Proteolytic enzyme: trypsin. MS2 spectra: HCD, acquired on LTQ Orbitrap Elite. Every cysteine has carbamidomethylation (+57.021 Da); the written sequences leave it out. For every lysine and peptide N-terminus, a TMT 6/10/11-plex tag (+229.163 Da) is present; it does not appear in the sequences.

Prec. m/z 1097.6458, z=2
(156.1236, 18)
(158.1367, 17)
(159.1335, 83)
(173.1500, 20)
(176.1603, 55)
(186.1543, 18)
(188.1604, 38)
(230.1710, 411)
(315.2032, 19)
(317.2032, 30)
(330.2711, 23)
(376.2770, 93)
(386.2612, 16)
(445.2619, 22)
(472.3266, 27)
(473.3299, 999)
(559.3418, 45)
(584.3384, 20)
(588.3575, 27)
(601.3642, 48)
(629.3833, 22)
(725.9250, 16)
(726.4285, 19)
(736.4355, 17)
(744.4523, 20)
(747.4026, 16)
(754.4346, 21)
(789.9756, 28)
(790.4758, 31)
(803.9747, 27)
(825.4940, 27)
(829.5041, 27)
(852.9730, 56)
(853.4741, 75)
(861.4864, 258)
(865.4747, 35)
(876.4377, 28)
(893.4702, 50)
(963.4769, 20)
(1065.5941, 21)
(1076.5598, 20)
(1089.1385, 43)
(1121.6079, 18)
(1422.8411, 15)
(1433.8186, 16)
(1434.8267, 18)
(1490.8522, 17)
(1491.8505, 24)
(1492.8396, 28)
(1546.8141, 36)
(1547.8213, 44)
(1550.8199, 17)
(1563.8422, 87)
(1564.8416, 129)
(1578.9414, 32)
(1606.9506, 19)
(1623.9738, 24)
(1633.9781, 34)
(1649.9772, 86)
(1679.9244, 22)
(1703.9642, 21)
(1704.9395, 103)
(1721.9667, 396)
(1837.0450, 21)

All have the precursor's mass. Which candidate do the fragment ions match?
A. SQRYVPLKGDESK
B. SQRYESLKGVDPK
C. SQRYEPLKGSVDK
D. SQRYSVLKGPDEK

B; SQRYESLKGVDPK. Matches among the b and y ions: 5 for A, 14 for B, 6 for C and 4 for D.

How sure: firm
Peak assignments:
m/z 473.3299: y2
m/z 230.1710: intact tag
m/z 1721.9667: b11
m/z 861.4864: b11^2
m/z 1704.9395: b11-NH3
m/z 376.2770: y1
m/z 853.4741: b11-NH3^2 iso1
m/z 852.9730: b11-NH3^2
m/z 893.4702: b5
m/z 601.3642: b3
m/z 1089.1385: parent-NH3^2
m/z 865.4747: a5
m/z 1578.9414: a10
m/z 317.2032: b1
m/z 876.4377: b5-NH3
m/z 803.9747: b10^2
m/z 588.3575: y3
m/z 1491.8505: b9-NH3 iso1
m/z 629.3833: internal KGVD
m/z 445.2619: b2
m/z 1703.9642: b11-H2O
m/z 754.4346: b9^2
m/z 1076.5598: b7-NH3
m/z 963.4769: b6-NH3
m/z 744.4523: y5
m/z 584.3384: b3-NH3
m/z 726.4285: b8^2 iso1
m/z 1606.9506: b10
m/z 1434.8267: b8-NH3 iso1
m/z 1490.8522: b9-NH3
m/z 1433.8186: b8-NH3
m/z 725.9250: b8^2
m/z 747.4026: b4-NH3